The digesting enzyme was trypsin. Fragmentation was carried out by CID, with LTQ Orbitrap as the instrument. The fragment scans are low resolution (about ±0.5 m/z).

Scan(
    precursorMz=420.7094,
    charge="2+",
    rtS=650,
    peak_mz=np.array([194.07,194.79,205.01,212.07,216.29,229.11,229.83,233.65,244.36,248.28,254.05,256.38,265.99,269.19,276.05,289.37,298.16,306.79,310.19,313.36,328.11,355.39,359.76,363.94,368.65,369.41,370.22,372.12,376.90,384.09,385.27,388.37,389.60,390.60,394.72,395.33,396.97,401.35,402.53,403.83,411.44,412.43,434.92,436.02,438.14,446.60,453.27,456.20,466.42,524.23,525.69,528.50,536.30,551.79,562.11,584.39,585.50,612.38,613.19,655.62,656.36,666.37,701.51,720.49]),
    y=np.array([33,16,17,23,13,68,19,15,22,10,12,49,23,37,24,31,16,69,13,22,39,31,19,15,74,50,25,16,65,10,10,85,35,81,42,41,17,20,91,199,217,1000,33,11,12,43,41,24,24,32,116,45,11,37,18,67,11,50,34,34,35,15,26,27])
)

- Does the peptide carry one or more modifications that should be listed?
  None.

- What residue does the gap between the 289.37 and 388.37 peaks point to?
  Gap: 99.00 | Match: valine (V) | Residue mass: 99.07

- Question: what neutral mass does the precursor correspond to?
  839.404 Da; that is (m/z − 1.00728) times 2.

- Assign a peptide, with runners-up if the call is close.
  NNSHVNR
Probability: 0.99

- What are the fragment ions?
  212.07 [b2-NH3] | 229.11 [b2] | 289.37 [y2] | 388.37 [y3] | 411.44 [p-H2O^2] | 453.27 [b4] | 612.38 [y5]